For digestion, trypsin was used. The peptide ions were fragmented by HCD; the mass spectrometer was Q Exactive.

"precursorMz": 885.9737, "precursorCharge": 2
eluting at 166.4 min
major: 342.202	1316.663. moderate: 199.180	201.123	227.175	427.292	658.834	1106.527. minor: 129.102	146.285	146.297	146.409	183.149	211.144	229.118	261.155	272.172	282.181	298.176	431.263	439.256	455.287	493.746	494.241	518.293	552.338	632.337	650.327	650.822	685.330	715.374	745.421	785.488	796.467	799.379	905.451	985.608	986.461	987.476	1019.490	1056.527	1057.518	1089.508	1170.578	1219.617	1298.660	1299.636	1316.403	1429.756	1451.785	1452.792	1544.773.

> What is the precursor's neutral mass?
The calculation (m/z − 1.00728) × 2 returns 1769.933 Da.

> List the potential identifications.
{"LIDIPISNCINSNINK": "very strong"}

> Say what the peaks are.
y1-H2O (129.102), internal IP-CO (183.149), a2 (199.180), internal IS (201.123), internal IP (211.144), b2 (227.175), internal ID (229.118), y2 (261.155), internal PIS (298.176), b3 (342.202), a4 (427.292), internal IDIP (439.256), b4 (455.287), b5 (552.338), y12-NH3++ (650.327), y12++ (658.834), y13++ (715.374), y8 (905.451), y9 (1019.490), y10-NH3 (1089.508), y10 (1106.527), y11 (1219.617), y12-H2O (1298.660), y12-NH3 (1299.636), y12 (1316.663), y13 (1429.756), y14 (1544.773)